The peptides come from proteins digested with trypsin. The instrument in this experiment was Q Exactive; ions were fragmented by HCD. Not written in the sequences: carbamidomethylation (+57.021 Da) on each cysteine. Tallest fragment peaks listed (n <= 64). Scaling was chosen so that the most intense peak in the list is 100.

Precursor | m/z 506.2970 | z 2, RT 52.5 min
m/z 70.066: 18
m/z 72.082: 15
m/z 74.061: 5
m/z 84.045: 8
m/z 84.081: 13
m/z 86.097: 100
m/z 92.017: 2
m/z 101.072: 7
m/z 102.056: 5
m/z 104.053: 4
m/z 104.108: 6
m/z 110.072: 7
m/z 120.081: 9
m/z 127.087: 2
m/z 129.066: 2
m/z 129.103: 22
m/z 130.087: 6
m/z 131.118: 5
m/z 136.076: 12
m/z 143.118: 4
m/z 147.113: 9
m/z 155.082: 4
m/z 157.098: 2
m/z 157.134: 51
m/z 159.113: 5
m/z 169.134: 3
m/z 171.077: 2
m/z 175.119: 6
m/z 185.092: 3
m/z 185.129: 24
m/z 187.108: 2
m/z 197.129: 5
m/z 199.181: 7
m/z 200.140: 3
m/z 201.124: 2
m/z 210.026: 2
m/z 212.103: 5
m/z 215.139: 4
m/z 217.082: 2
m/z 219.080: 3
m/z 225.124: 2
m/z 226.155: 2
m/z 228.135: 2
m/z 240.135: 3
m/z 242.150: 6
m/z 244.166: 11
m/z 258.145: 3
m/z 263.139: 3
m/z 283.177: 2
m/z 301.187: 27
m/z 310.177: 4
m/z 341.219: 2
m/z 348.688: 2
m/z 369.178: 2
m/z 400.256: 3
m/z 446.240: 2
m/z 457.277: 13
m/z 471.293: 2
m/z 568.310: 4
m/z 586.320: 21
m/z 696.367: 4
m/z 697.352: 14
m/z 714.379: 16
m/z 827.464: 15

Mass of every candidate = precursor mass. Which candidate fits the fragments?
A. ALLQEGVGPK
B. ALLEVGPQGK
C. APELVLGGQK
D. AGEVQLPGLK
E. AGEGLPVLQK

A
Matched fragment ions of the b and y series: 9 for A, 4 for B, 2 for C, 2 for D and 2 for E.

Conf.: 0.99
Explained peaks:
70.066: immonium P
72.082: immonium V
84.045: immonium E-H2O
84.081: immonium K-NH3
86.097: immonium L/I
101.072: immonium Q
102.056: immonium E
127.087: int GP-CO
129.103: y1-H2O
130.087: y1-NH3
147.113: y1
155.082: int GP
157.098: int GV
157.134: a2
185.129: b2
226.155: y2-H2O
242.150: int LQ
244.166: y2
283.177: y3-H2O
301.187: y3
348.688: y7-H2O²⁺
400.256: y4
457.277: y5
568.310: y6-H2O
586.320: y6
696.367: y7-H2O
697.352: y7-NH3
714.379: y7
827.464: y8